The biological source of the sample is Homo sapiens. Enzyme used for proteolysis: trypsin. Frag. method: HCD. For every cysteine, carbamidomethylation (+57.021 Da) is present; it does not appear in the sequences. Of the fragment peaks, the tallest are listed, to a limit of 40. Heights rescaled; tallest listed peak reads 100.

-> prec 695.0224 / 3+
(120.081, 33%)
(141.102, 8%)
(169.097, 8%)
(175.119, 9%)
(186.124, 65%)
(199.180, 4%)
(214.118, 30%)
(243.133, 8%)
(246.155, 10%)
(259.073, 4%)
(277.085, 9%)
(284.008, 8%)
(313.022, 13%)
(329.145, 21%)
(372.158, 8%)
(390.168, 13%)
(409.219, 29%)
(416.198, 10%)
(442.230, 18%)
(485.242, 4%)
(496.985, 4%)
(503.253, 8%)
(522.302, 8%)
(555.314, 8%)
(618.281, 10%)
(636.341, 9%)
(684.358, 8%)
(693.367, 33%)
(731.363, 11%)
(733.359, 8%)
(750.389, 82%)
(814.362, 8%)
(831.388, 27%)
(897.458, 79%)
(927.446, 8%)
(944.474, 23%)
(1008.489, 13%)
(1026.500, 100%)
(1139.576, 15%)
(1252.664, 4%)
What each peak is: 175.119 -> y1 +R; 246.155 -> y2 +A; 409.219 -> y3 +Y; 522.302 -> y4 +I; 636.341 -> y5 +N; 693.367 -> y6 +G; 750.389 -> y7 +G; 897.458 -> y8 +F; 1026.500 -> y9 +E; 1139.576 -> y10 +I; 1252.664 -> y11 +L; 214.118 -> b2 +NV; 329.145 -> b3 +D; 442.230 -> b4 +L; 555.314 -> b5 +I; 684.358 -> b6 +E; 831.388 -> b7 +M[Oxidation]; 944.474 -> b8 +L; 733.359 -> y7-NH3; 1008.489 -> y9-H2O; 814.362 -> b7-NH3; 927.446 -> b8-NH3; 186.124 -> a2; 243.133 -> internal IE; 259.073 -> internal EM[Oxidation]-H2O; 277.085 -> internal EM[Oxidation]; 372.158 -> internal IEM[Oxidation]-H2O; 390.168 -> internal IEM[Oxidation]; 503.253 -> internal LIEM[Oxidation]; 120.081 -> immonium F
Sequences that fit:
  NVDLIEM[Oxidation]LIEFGGNIYAR | 0.99
Mods: oxidation on M7
Chemical formula: C93H147N23O29S
Precursor mass error: -0.1 ppm
Bonds covered: 16 of 17
Species: Homo sapiens
Observed mass: 2082.045 Da
Order not shown by the fragments: N1-V2